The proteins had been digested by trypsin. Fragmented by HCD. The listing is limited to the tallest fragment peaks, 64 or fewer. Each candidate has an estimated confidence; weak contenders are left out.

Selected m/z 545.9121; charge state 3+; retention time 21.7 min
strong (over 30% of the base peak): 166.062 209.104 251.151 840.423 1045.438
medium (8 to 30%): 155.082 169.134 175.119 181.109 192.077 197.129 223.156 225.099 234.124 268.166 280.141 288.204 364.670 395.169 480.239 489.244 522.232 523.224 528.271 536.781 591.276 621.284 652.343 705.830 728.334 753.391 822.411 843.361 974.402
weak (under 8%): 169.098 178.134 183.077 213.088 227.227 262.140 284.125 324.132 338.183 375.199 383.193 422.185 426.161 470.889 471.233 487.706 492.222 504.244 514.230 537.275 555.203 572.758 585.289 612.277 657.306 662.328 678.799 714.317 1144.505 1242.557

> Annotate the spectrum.
175.119 [y1 +R], 375.199 [y3 +AE], 504.244 [y4 +E], 591.276 [y5 +S], 728.334 [y6 +H], 364.670 [y6^2], 843.361 [y7 +D], 422.185 [y7^2], 974.402 [y8 +M], 487.706 [y8^2], 1144.505 [y10 +VA], 572.758 [y10^2], 621.284 [y11^2 +P], 678.799 [y12^2 +D], 714.317 [y13^2 +A], 522.232 [y14^3 +H], 209.104 [b2 +AH], 280.141 [b3 +A], 395.169 [b4 +D], 492.222 [b5 +P], 662.328 [b7 +VA], 612.277 [y11-18^2], 514.230 [b10-18^2], 181.109 [a2], 268.166 [int. PVA], 284.125 [int. ADP], 324.132 [int. HAD], 383.193 [int. ADPV]

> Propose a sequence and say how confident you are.
AHADPVAMDHSEAER [0.99]